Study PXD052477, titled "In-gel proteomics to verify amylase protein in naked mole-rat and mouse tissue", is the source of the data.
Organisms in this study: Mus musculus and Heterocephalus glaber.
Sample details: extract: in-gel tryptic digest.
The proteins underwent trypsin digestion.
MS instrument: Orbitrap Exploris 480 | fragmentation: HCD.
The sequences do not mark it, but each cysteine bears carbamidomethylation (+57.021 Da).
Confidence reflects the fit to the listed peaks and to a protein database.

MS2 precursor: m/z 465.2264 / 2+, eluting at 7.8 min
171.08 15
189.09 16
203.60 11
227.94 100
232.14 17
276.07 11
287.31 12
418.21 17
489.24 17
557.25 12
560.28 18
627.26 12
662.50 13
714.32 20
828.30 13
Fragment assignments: 560.28 (y6); 418.21 (y4); 232.14 (y2); 489.24 (y5)
Plausible peptides:
1) QSGPAAAN[+0.9840]GR (probable)
Modifications: deamidation on N8
Molecular formula: C36H60N14O15
Error: +2.1 ppm
Intensity explained: 22%
Organism: Heterocephalus glaber
Measured neutral mass: 928.438 Da